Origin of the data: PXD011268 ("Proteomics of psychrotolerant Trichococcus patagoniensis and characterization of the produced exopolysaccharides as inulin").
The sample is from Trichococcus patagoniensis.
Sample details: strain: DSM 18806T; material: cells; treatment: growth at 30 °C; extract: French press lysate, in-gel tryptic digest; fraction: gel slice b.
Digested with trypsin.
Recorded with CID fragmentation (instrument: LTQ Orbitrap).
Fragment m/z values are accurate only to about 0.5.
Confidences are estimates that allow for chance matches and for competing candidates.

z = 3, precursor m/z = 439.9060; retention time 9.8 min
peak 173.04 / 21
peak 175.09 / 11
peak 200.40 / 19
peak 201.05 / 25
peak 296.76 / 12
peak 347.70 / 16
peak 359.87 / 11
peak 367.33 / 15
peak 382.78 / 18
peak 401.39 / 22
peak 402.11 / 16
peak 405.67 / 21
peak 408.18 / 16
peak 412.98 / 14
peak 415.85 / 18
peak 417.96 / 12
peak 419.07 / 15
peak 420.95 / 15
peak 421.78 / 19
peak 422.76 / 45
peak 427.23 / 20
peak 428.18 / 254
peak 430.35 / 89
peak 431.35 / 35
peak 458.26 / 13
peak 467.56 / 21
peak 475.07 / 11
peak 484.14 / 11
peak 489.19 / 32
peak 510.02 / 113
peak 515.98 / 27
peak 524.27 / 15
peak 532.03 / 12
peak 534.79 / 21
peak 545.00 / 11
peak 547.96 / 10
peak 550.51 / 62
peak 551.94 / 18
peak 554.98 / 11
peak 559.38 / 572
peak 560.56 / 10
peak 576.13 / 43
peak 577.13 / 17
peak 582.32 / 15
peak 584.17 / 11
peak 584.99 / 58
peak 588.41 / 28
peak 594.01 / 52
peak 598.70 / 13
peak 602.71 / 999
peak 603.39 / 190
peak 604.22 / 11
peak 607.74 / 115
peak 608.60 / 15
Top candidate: ISSNAEKVSTPGK
Confidence in the match: fairly confident, 95%
Modifications: none
Theoretical neutral mass: 1316.6936 Da
Error: +2.0 ppm
Intensity explained: 52%
Backbone bonds with an ion: 5 of 12
From protein: Nicotinate phosphoribosyltransferase (C8U37_106171, A0A2T5IMK1)
Protein's organism: Trichococcus patagoniensis
Measured neutral mass: 1316.696 Da
Fragment ions: y5 489.19, y6 588.41, y10++ 515.98, y11++ 559.38, y12++ 602.71, b2 201.05, a2 173.04